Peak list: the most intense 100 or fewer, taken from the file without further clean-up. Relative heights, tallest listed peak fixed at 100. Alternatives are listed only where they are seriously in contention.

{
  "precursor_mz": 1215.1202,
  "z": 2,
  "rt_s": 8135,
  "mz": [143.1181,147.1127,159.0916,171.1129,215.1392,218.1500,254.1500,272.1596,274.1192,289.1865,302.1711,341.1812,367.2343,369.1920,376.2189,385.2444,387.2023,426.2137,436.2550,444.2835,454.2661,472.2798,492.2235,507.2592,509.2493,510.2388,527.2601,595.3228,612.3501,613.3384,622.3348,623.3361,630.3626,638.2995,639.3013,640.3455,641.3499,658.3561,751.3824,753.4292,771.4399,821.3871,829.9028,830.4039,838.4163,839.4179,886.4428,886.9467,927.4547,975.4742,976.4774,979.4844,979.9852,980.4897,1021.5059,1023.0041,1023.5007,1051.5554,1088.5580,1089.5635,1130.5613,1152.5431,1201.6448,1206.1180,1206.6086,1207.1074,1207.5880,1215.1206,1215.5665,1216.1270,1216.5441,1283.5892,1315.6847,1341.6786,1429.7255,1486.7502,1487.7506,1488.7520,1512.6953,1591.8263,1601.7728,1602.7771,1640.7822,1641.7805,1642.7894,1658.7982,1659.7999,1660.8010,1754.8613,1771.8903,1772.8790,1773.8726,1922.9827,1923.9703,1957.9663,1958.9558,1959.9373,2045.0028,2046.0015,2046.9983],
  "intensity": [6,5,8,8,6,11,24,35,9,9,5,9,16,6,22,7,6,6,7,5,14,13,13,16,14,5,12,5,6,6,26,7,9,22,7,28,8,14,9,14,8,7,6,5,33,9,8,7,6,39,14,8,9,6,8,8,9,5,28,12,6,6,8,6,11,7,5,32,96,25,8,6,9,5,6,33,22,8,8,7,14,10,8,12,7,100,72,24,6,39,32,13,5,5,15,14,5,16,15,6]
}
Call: GLTLSWIGDGNNILHSIMMSAAK
Probability: 99%
Mods: none
Theoretical neutral mass: 2428.2243 Da
Explained intensity: 79%
Backbone bonds with an ion: 21 of 22
Precursor neutral mass: 2428.226 Da
Order taken from the database: G1-L2
Identified fragments: a2+ at 143.1181, y1+ at 147.1127, imm. W at 159.0916, b2+ at 171.1129, int. LT at 215.1392, y2+ at 218.1500, b3-H2O+ at 254.1500, b3+ at 272.1596, int. SW at 274.1192, y3+ at 289.1865, int. TLS at 302.1711, b4-H2O+ at 367.2343, int. LSW-H2O at 369.1920, y4+ at 376.2189, b4+ at 385.2444, int. LSW at 387.2023, a5+ at 444.2835, b5-H2O+ at 454.2661, b5+ at 472.2798, y5+ at 507.2592, a6+ at 630.3626, y6+ at 638.2995, y6+ isotope at 639.3013, b6-H2O+ at 640.3455, b6-H2O+ isotope at 641.3499, b6+ at 658.3561, y7+ at 751.3824, b7-H2O+ at 753.4292, b7+ at 771.4399, y8-NH3+ at 821.3871, y16++ at 829.9028, y16++ isotope at 830.4039, y8+ at 838.4163, y8+ isotope at 839.4179, y17++ at 886.4428, y17++ isotope at 886.9467, y9+ at 975.4742, y9+ isotope at 976.4774, y18++ at 979.4844, y18++ isotope at 979.9852, y18++ 2nd isotope at 980.4897, y19++ at 1023.0041, y19++ isotope at 1023.5007, y10+ at 1088.5580, y10+ isotope at 1089.5635, y11+ at 1201.6448, precursor-H2O++ at 1206.1180, precursor-NH3++ at 1206.6086, precursor-NH3++ isotope at 1207.1074, precursor++ at 1215.1206, y12+ at 1315.6847, b13+ at 1341.6786, y13+ at 1429.7255, y14+ at 1486.7502, y14+ isotope at 1487.7506, y14+ 2nd isotope at 1488.7520, b15+ at 1591.8263, y15+ at 1601.7728, y15+ isotope at 1602.7771, y16-H2O+ at 1640.7822, y16-NH3+ at 1641.7805, y16-NH3+ isotope at 1642.7894, y16+ at 1658.7982, y16+ isotope at 1659.7999, y16+ 2nd isotope at 1660.8010, y17-NH3+ at 1754.8613, y17+ at 1771.8903, y17+ isotope at 1772.8790, y17+ 2nd isotope at 1773.8726, b18+ at 1922.9827, b18+ isotope at 1923.9703, y18+ at 1957.9663, y18+ isotope at 1958.9558, y19+ at 2045.0028, y19+ isotope at 2046.0015, y19+ 2nd isotope at 2046.9983

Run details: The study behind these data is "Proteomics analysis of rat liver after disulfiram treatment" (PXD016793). The sample is from Rattus norvegicus. Sample conditions: strain: Sprague-Dawley; material: liver; treatment: none (standard diet alone); dose: 0 mg/kg body weight; medium: standard diet; time: 12 weeks. The proteins were cleaved with trypsin. Mass spectrometer Q Exactive, fragmentation HCD.